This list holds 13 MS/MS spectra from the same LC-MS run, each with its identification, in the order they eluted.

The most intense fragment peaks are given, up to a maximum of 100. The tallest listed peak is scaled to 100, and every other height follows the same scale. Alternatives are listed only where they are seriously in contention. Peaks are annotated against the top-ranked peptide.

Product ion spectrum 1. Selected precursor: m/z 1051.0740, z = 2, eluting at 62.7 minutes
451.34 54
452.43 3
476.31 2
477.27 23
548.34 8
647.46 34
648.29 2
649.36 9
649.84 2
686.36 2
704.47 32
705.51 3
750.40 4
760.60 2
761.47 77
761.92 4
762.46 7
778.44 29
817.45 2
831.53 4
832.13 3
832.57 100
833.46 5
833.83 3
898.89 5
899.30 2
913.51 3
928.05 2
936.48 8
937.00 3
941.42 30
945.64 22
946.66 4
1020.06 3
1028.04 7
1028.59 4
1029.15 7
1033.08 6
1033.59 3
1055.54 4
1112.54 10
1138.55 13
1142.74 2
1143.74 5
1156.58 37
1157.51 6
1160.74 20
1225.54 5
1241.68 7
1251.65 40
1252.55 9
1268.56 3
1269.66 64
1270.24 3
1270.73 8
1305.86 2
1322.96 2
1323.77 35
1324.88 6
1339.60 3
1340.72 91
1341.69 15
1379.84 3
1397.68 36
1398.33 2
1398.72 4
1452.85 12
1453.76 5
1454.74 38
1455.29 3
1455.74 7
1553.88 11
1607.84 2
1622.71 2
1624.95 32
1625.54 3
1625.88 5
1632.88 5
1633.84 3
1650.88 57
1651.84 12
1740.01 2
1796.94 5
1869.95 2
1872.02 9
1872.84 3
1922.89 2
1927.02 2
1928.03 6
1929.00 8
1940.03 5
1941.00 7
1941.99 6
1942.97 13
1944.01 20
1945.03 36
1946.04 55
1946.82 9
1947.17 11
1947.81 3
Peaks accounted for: 451.34: y1 +K[TMTpro]; 647.46: y3 +PV; 704.47: y4 +G; 761.47: y5 +G; 832.57: y6 +A; 945.64: y7 +I; 1160.74: y9 +NT; 1323.77: y10 +Y; 1452.85: y11 +E; 1553.88: y12 +T; 1624.95: y13 +A; 1740.01: y14 +D; 477.27: b2 +[TMTpro]-GD; 548.34: b3 +A; 649.36: b4 +T; 778.44: b5 +E; 941.42: b6 +Y; 1055.54: b7 +N; 1156.58: b8 +T; 1269.66: b9 +I; 1340.72: b10 +A; 1397.68: b11 +G; 1454.74: b12 +G; 1650.88: b14 +PV; 1028.59: y8-H2O; 1142.74: y9-H2O; 1143.74: y9-NH3; 1305.86: y10-H2O; 1607.84: y13-NH3; 1138.55: b8-H2O; 1251.65: b9-H2O; 1379.84: b11-H2O; 1632.88: b14-H2O; 750.40: a5; 913.51: a6; 1241.68: a9; 452.43: y1 13C; 648.29: y3 13C; 705.51: y4 13C; 833.46: y6 13C; 946.66: y7 13C; 1157.51: b8 13C; 1252.55: b9-H2O 13C; 1324.88: y10 13C; 1341.69: b10 13C; 1453.76: y11 13C; 1651.84: b14 13C
Proposed sequence: [TMTpro]-GDATEYNTIAGGPVK[TMTpro] 0.99

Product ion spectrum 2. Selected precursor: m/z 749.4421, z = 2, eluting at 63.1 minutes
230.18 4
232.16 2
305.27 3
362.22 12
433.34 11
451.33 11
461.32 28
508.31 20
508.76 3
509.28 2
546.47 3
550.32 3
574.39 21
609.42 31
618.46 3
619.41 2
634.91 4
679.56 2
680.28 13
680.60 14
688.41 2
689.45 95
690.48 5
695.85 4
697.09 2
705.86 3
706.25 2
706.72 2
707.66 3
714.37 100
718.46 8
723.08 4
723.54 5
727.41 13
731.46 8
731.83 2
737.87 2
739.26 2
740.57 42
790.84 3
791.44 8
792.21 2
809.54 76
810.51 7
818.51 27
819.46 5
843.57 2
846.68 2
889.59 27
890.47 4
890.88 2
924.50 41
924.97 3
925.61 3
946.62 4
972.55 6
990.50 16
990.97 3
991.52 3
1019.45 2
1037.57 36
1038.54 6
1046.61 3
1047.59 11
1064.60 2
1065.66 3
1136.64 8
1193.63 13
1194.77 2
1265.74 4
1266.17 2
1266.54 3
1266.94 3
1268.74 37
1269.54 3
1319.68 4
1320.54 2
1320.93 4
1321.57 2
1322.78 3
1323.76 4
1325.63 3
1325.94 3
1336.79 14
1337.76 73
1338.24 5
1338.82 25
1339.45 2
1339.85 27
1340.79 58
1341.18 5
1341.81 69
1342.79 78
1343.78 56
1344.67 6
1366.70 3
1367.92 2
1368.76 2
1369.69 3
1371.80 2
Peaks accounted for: 451.33: y1 +K[TMTpro]; 508.31: y2 +G; 609.42: y3 +T; 680.60: y4 +A; 809.54: y5 +E; 924.50: y6 +D; 1037.57: y7 +L; 1136.64: y8 +V; 362.22: b1 +[TMTpro]-G; 461.32: b2 +V; 574.39: b3 +L; 689.45: b4 +D; 818.51: b5 +E; 889.59: b6 +A; 990.50: b7 +T; 1047.59: b8 +G; 791.44: y5-H2O; 972.55: b7-H2O; 546.47: a3; 433.34: a2 or y1-H2O; 740.57: parent-H2O++; 690.48: b4 13C; 810.51: y5 13C; 819.46: b5 13C; 890.47: b6 13C; 1038.54: y7 13C
Proposed sequence: [TMTpro]-GVLDEATGK[TMTpro] 0.99

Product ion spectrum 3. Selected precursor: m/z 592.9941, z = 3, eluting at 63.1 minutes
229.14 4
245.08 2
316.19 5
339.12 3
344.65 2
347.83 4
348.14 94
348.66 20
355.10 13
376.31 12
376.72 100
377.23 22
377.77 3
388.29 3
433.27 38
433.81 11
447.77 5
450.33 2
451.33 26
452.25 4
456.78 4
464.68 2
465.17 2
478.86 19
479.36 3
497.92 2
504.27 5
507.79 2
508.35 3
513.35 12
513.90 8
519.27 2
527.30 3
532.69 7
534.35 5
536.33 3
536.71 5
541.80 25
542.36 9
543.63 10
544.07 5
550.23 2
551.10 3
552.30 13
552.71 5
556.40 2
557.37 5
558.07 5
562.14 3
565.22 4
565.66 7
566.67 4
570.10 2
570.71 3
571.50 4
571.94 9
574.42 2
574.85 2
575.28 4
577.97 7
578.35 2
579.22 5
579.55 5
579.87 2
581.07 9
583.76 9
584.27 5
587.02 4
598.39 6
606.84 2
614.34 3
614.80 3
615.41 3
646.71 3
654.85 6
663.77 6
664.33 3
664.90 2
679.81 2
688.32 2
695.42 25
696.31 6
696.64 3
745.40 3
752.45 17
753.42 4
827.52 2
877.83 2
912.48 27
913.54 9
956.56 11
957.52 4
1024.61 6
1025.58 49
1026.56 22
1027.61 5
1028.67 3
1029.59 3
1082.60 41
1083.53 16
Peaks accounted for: 451.33: y1 +K[TMTpro]; 598.39: y2 +M[Oxidation]; 695.42: y3 +P; 348.14: y3++; 752.45: y4 +G; 376.72: y4++; 433.27: y5++ +L; 912.48: b5; 1025.58: b6 +L; 513.35: b6++; 1082.60: b7 +G; 376.31: a1; 541.80: b7++ or y7++; 452.25: y1 13C; 753.42: y4 13C; 913.54: b5 13C; 1026.56: b6 13C; 1083.53: b7 13C
Proposed sequence: [TMTpro]-VYESELGPM[Oxidation]K[TMTpro] 0.99

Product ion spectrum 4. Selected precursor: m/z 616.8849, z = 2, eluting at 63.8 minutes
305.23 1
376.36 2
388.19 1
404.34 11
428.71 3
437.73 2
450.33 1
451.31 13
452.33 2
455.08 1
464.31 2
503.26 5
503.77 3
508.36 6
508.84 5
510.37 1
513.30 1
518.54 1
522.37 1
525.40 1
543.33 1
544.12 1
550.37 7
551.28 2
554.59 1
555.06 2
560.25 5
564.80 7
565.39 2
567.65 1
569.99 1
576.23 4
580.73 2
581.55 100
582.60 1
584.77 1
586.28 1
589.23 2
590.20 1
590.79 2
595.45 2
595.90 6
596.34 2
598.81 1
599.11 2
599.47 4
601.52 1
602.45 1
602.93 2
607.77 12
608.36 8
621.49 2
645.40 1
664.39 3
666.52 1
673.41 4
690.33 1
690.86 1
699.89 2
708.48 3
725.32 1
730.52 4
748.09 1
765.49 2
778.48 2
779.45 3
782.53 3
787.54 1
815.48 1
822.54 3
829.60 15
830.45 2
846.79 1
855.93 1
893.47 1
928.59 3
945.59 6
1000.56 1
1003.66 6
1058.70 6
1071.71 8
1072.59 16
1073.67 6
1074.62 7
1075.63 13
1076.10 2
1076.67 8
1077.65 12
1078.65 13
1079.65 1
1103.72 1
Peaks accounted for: 730.52: y7; 829.60: y8 +V; 404.34: b1 +[TMTpro]-V; 503.26: b2 +V; 945.59: b7; 1058.70: b8 +I; 928.59: b7-NH3; 376.36: a1; 607.77: parent-H2O++; 830.45: y8 13C
Proposed sequence: [TMTpro]-VVGINSAIR 0.99

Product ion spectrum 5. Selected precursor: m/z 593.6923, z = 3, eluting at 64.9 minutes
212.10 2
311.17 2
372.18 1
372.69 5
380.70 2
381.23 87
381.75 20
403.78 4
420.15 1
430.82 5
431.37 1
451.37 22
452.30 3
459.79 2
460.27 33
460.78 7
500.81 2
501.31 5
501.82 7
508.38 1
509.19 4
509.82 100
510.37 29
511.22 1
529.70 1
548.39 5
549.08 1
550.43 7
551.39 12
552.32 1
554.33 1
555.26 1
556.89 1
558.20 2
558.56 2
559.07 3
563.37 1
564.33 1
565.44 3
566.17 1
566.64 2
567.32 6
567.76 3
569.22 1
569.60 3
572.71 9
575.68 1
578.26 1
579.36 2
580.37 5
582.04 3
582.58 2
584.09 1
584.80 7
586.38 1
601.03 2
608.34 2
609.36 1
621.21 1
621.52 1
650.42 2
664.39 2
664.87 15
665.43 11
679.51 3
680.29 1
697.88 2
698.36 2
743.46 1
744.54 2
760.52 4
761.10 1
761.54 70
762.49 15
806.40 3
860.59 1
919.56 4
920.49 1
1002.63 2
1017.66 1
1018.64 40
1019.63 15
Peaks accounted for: 451.37: y1 +K[TMTpro]; 550.43: y2 +V; 761.54: y4 +PN; 381.23: y4++; 430.82: y5++ +V; 551.39: y7++ +QL; 806.40: b5; 403.78: b5++; 919.56: b6 +L; 460.27: b6++; 1018.64: b7 +V; 509.82: b7++; 558.56: b8++ +P; 664.87: b10++ +NV; 452.30: y1 13C; 762.49: y4 13C; 920.49: b6 13C; 1019.63: b7 13C
Proposed sequence: [TMTpro]-TGTNQLVPNVK[TMTpro] 0.99

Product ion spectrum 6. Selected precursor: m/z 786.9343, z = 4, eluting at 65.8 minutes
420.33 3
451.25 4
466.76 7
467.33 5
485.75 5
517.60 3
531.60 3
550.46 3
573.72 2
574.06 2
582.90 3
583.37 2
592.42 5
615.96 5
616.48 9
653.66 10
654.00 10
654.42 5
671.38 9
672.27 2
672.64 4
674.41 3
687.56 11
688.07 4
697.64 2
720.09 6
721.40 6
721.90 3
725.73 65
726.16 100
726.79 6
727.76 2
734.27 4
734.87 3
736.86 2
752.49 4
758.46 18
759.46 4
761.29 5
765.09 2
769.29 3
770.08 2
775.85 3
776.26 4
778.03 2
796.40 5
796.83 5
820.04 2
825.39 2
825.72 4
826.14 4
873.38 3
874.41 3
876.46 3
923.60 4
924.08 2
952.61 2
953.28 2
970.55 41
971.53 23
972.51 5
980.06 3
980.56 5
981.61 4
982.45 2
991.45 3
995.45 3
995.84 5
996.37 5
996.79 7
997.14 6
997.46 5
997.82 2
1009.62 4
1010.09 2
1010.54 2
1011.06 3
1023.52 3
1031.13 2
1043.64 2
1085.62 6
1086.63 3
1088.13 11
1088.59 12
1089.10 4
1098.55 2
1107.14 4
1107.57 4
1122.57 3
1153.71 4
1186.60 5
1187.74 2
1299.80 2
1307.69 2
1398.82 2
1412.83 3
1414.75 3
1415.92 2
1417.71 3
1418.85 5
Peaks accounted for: 671.38: y7; 758.46: y8 +S; 873.38: y9 +D; 970.55: y10 +P; 1085.62: y11 +D; 1186.60: y12 +T; 1398.82: y14 +VL; 1107.14: y19++; 616.48: b12+++; 654.00: b13+++ +L; 687.56: b14+++ +T; 1088.59: b15++ +D; 726.16: b15+++; 672.27: y7 13C; 759.46: y8 13C; 971.53: y10 13C; 1086.63: y11 13C; 1187.74: y12 13C
Proposed sequence: [TMTpro]-LREGGDEGK[TMTpro]PVVLTDPDSPAGSALR 0.99

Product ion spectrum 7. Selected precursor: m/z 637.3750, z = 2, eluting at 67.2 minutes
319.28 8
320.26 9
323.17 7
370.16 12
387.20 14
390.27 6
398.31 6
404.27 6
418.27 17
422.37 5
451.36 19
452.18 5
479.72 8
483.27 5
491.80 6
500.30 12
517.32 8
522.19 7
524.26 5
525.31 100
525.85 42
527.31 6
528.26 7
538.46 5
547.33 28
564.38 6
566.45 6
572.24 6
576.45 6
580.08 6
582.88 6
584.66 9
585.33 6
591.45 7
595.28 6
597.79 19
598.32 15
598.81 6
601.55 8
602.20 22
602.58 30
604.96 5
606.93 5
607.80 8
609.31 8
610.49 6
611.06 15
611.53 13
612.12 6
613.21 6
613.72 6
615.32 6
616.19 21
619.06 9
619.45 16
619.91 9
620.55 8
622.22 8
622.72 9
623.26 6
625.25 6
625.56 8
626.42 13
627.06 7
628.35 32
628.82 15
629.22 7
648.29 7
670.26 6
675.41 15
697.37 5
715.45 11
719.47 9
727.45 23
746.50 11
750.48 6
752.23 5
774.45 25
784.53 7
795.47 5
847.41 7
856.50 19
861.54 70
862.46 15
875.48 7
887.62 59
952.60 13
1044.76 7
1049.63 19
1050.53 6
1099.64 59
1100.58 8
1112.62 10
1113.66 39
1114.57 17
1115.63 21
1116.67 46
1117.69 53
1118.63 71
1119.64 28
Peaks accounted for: 387.20: y3 +PDR; 500.30: y4 +L; 727.45: y6 +QV; 856.50: y7 +E; 418.27: b1 +[TMTpro]-L; 547.33: b2 +E; 675.41: b3 +Q; 774.45: b4 +V; 887.62: b5 +L; 1099.64: b7 +PD; 370.16: y3-NH3; 483.27: y4-NH3; 390.27: a1; 746.50: a4; 628.35: parent-H2O++; 1100.58: b7 13C
Proposed sequence: [TMTpro]-LEQVLPDR 0.98

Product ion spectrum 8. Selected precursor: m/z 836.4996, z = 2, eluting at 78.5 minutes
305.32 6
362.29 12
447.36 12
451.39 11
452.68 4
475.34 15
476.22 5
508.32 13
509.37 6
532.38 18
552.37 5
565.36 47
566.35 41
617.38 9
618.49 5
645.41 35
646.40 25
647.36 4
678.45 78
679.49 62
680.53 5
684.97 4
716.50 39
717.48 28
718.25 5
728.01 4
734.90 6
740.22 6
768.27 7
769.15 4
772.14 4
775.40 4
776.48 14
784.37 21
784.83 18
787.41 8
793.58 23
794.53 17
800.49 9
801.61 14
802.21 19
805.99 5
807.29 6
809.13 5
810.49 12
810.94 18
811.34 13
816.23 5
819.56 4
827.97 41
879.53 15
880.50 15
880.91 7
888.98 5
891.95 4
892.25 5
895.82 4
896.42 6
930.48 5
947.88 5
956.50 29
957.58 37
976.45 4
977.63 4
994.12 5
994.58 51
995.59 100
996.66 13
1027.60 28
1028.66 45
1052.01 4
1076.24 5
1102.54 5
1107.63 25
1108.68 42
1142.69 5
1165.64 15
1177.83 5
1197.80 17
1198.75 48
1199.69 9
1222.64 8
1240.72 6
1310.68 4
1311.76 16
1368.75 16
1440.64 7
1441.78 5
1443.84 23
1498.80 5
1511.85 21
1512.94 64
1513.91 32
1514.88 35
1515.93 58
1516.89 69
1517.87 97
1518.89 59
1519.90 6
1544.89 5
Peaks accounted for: 451.39: y1 +K[TMTpro]; 508.32: y2 +G; 565.36: y3 +G; 678.45: y4 +I; 793.58: y5 +D; 956.50: y6 +Y; 1027.60: y7 +A; 1197.80: y9 +GL; 1310.68: y10 +I; 362.29: b1 +[TMTpro]-G; 475.34: b2 +I; 532.38: b3 +G; 645.41: b4 +L; 716.50: b5 +A; 879.53: b6 +Y; 994.58: b7 +D; 1107.63: b8 +I; 775.40: y5-H2O; 776.48: y5-NH3; 976.45: b7-H2O; 447.36: a2; 617.38: a4; 827.97: parent-H2O++; 476.22: b2 13C
Proposed sequence: [TMTpro]-GIGLAYDIGGK[TMTpro] 0.99

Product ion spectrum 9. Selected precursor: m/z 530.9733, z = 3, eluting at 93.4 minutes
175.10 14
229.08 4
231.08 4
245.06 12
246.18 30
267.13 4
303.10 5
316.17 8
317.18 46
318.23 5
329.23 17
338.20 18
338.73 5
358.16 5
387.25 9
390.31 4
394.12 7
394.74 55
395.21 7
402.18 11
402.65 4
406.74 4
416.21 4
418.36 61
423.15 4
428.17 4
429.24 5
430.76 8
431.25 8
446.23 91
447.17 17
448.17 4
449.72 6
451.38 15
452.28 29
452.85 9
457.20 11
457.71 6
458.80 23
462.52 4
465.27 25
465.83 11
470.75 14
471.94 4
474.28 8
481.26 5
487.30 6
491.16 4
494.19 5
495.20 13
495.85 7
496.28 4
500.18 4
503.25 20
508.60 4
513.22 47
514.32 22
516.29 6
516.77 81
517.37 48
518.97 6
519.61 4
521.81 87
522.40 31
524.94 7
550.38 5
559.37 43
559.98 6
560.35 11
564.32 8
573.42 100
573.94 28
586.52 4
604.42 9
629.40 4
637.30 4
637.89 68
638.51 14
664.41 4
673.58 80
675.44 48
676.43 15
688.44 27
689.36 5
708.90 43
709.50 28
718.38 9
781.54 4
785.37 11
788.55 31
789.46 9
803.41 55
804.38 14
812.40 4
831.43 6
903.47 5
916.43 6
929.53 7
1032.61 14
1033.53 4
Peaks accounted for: 175.10: y1 +R; 246.18: y2 +A; 317.18: y3 +A; 446.23: y4 +E; 559.37: y5 +L; 688.44: y6 +E; 803.41: y7 +D; 402.18: y7++; 916.43: y8 +L; 458.80: y8++; 418.36: b1 +[TMTpro]-L; 517.37: b2 +V; 604.42: b3 +S; 675.44: b4 +A; 788.55: b5 +L; 903.47: b6 +D; 452.28: b6++; 1032.61: b7 +E; 516.77: b7++; 573.42: b8++ +L; 637.89: b9++ +E; 673.58: b10++ +A; 708.90: b11++ +A; 429.24: y4-NH3; 785.37: y7-H2O; 390.31: a1; 447.17: y4 13C; 676.43: b4 13C; 689.36: y6 13C; 789.46: b5 13C; 804.38: y7 13C; 1033.53: b7 13C
Proposed sequence: [TMTpro]-LVSALDELEAAR 0.99

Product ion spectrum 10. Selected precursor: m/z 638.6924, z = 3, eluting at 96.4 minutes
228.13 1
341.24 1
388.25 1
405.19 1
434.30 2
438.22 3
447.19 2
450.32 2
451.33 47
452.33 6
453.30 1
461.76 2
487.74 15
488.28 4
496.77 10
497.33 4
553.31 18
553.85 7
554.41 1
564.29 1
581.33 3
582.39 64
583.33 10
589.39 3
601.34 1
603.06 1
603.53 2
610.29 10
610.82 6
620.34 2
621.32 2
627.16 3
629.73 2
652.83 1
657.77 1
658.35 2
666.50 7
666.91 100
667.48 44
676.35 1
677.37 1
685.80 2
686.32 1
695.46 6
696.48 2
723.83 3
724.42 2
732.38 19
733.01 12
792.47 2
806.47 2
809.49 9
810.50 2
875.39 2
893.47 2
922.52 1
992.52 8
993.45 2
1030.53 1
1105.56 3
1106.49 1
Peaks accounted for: 451.33: y1 +K[TMTpro]; 582.39: y2 +M; 695.46: y3 +L; 809.49: y4 +N; 461.76: y5++ +L; 620.34: b2 +[TMTpro]-EW; 806.47: b4 +GE; 893.47: b5 +S; 992.52: b6 +V; 496.77: b6++; 1105.56: b7 +L; 553.31: b7++; 610.29: b8++ +N; 666.91: b9++ +L; 792.47: y4-NH3; 438.22: b5-H2O++; 487.74: b6-H2O++; 452.33: y1 13C; 583.33: y2 13C; 696.48: y3 13C; 810.50: y4 13C; 993.45: b6 13C; 1106.49: b7 13C
Proposed sequence: [TMTpro]-EWGESVLNLMK[TMTpro] 0.99

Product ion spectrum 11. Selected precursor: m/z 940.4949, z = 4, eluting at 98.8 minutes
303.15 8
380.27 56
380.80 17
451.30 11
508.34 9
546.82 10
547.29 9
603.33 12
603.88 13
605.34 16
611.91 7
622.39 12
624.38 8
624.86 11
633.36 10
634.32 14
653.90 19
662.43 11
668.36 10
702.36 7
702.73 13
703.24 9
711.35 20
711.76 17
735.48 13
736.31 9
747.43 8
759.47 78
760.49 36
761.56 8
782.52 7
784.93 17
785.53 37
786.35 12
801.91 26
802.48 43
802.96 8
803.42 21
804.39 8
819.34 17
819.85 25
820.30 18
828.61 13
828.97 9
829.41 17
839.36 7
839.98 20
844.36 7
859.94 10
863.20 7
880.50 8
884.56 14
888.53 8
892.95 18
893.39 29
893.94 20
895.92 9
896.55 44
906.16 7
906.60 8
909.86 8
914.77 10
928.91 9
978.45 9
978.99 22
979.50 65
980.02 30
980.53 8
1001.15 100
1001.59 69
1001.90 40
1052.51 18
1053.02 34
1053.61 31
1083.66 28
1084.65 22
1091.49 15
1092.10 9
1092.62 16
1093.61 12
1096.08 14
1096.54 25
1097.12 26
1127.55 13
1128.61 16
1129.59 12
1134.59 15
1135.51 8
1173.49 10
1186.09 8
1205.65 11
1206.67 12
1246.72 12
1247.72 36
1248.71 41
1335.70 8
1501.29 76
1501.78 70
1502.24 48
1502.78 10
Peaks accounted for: 451.30: y1 +K[TMTpro]; 508.34: y2 +G; 605.34: y3 +P; 303.15: y3++; 662.43: y4 +G; 759.47: y5 +P; 380.27: y5++; 1083.66: y8 +PNL; 1335.70: y10 +HD; 979.50: y17++; 1053.02: y18++ +F; 702.36: y18+++; 1096.54: y19++ +S; 622.39: b3 +[TMTpro]-GFL; 735.48: b4 +L; 1092.62: b7 +NNE; 1205.65: b8 +L; 760.49: y5 13C; 1084.65: y8 13C; 1093.61: b7 13C
Proposed sequence: [TMTpro]-GFLLNNELTDFSFAPADPAVHDPNLPGPGK[TMTpro] 0.99

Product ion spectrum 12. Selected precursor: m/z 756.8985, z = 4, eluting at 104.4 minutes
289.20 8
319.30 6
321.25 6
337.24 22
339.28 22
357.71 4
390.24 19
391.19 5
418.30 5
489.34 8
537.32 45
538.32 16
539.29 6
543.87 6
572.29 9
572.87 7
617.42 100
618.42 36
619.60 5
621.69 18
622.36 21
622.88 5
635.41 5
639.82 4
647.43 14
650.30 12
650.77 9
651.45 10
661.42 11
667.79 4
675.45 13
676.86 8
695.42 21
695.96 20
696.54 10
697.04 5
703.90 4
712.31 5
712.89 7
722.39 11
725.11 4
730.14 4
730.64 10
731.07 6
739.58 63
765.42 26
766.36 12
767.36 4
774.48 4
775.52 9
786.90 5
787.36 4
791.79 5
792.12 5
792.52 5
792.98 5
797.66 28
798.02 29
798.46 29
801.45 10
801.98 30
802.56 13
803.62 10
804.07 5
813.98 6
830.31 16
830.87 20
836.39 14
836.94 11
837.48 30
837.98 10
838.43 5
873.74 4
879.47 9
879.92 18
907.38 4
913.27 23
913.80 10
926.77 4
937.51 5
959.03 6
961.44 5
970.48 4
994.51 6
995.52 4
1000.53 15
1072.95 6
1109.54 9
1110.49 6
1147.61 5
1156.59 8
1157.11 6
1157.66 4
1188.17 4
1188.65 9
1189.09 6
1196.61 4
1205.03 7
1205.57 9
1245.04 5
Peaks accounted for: 289.20: y3 +GGR; 390.24: y4 +T; 537.32: y5 +F; 650.30: y6 +I; 765.42: y7 +D; 836.39: y8 +A; 937.51: y9 +T; 994.51: y10 +G; 1109.54: y11 +D; 676.86: y13++ +NE; 712.31: y14++ +A; 418.30: b1 +[TMTpro]-L; 489.34: b2 +A; 617.42: b3 +Q; 801.45: b13++; 837.48: b14++ +A; 1188.17: b21++; 391.19: y4 13C; 538.32: y5 13C; 618.42: b3 13C; 766.36: y7 13C; 995.52: y10 13C; 1110.49: y11 13C
Proposed sequence: [TMTpro]-LAQPPAGFGVFLVANEDGTADIFTGGR 0.99

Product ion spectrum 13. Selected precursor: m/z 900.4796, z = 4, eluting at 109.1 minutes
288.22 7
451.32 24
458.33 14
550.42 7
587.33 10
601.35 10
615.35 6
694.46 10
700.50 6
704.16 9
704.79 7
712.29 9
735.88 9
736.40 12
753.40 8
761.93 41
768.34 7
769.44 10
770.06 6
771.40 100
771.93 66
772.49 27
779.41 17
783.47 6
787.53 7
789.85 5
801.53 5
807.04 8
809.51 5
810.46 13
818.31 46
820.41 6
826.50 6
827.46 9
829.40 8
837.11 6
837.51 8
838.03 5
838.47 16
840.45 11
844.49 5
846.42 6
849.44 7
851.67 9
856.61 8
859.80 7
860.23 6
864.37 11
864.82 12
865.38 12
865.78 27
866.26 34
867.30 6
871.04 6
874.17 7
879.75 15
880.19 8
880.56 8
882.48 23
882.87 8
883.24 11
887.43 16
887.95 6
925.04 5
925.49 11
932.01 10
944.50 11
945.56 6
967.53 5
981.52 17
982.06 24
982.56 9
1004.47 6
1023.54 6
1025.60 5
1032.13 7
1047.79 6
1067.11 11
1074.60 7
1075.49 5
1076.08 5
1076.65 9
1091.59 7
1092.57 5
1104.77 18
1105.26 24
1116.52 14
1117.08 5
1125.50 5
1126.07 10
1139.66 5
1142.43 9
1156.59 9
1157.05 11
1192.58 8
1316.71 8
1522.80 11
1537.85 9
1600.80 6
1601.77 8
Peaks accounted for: 288.22: y2 +LR; 458.33: y4 +GI; 587.33: y5 +E; 700.50: y6 +I; 829.40: y7 +E; 944.50: y8 +D; 1091.59: y9 +F; 1192.58: y10 +T; 615.35: b9++; 735.88: b11++ +QL; 771.40: b12++ +A; 925.49: b15++ +PPL; 1139.66: b19++; 1074.60: y9-NH3; 945.56: y8 13C; 1075.49: y9-NH3 13C; 1092.57: y9 13C
Proposed sequence: [TMTpro]-ADDRGDPVVQLAPPLISTQETFDEIEGILR 0.99

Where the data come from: The sample under study is from Streptomyces formicae. The sample: material: whole-cell biomass; medium: SFM agar; time: 5 days growth. The digesting enzyme was trypsin. Instrument: Orbitrap Eclipse (fragmentation by CID). The fragment scans are low resolution (about ±0.5 m/z).